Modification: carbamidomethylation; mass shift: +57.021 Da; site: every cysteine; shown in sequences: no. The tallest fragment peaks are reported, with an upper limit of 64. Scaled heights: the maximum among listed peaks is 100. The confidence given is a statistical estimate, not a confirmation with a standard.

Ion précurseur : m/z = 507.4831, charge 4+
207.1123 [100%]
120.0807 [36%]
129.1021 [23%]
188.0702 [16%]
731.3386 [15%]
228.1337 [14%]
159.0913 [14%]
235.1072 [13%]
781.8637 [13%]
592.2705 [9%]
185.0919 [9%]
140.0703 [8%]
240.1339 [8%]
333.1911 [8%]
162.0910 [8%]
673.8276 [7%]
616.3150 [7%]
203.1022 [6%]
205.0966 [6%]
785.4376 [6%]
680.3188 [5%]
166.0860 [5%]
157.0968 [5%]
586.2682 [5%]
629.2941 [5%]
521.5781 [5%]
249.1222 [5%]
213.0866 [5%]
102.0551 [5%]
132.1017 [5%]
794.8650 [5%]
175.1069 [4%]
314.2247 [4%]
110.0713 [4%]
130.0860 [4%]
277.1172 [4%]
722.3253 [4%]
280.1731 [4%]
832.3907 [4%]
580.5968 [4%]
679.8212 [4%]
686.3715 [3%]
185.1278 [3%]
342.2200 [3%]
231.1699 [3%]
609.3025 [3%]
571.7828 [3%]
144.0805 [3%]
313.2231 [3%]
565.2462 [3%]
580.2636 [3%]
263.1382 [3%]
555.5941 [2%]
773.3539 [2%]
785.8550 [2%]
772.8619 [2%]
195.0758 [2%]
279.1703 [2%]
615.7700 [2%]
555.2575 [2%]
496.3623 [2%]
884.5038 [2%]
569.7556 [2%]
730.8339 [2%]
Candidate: SFETTDDSLREHFEKW
ID confidence: 99%
Modifications: none
Formula: C90H127N23O31
Calculated mass: 2025.9068 Da
Error: -1.7 ppm
Intensity explained: 60%
Cleavages seen: 9 of 15
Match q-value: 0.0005
Protein match: Heterogeneous nuclear ribonucleoprotein A3 (HNRNPA3, P51991)
Residues: 43-58
Organism: Homo sapiens
Neutral mass: 2025.903 Da
Residues the ladder does not order: S1-F2, S8-H12, F13-E14
Peak annotations:
m/z 102.0551: immonium E
m/z 110.0713: immonium H
m/z 120.0807: immonium F
m/z 159.0913: immonium W
m/z 175.1069: internal TT-CO
m/z 185.0919: internal TT-H2O
m/z 203.1022: internal TT
m/z 205.0966: y1
m/z 207.1123: a2
m/z 235.1072: b2
m/z 249.1222: internal FE-CO
m/z 277.1172: internal FE
m/z 333.1911: y2
m/z 521.5781: y12^3
m/z 555.2575: y13^3
m/z 555.5941: y13^3 iso1
m/z 592.2705: y4-NH3
m/z 609.3025: y4
m/z 616.3150: y9^2
m/z 673.8276: y10^2
m/z 731.3386: y11^2
m/z 772.8619: y12-H2O^2
m/z 773.3539: y12-NH3^2
m/z 781.8637: y12^2
m/z 832.3907: y13^2

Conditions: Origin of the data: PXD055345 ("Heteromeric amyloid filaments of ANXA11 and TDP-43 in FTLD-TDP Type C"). Species sampled: Homo sapiens. The sample: material: prefrontal cortex, sarkosyl-insoluble filament extract; clinical group: FTLD-TDP type C; extract: sarkosyl-insoluble, chymotrypsin digest; fraction: 4. Proteolysis was carried out with chymotrypsin. MS/MS on Q Exactive Plus, fragmentation by HCD.